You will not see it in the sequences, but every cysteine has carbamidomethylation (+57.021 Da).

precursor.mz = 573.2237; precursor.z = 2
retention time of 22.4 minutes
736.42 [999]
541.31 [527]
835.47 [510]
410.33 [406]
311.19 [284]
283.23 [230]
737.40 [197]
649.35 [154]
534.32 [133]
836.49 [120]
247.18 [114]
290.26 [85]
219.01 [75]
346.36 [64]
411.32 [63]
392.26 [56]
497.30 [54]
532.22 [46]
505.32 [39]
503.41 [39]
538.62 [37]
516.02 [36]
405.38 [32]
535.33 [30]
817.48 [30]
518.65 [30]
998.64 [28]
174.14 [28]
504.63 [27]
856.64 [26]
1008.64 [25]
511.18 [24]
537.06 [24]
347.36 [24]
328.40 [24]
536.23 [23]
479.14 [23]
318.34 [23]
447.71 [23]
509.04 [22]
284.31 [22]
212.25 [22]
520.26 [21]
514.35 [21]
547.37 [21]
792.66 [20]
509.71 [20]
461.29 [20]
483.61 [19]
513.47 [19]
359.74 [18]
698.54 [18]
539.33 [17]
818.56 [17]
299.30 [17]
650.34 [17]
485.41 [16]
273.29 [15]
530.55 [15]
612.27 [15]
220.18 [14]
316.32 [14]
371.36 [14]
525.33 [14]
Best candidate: M(+15.99)YVSDEDDR (0.99)
Mods: oxidation on M1; Calculated monoisotopic mass: 1144.4343 Da; Mass error: -1.2 ppm; Explained intensity: 67%; Bonds covered: 7 of 8; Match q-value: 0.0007; Source protein: Protein timeless (tim, P49021); Taxon: Drosophila melanogaster; Order taken from the database: D8-R9
Fragment ions: {"a2": 283.23, "y2": 290.26, "b2": 311.19, "b3-H2O": 392.26, "y3": 405.38, "b3": 410.33, "b3 isotope": 411.32, "b4": 497.30, "y4": 534.32, "y4 isotope": 535.33, "y5": 649.35, "y5 isotope": 650.34, "y6": 736.42, "y6 isotope": 737.40, "y7-H2O": 817.48, "y7-H2O isotope": 818.56, "y7": 835.47, "y7 isotope": 836.49, "y8": 998.64}

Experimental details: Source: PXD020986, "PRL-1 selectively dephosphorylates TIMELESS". The sample was taken from Drosophila melanogaster. Sample details: strain: S2; material: cells, immunoprecipitated gel band. Proteins were cut into peptides with trypsin. The measurements used LTQ Orbitrap Elite as the mass spectrometer and CID for fragmentation. Fragment masses are of low resolution, good to about 0.5 m/z.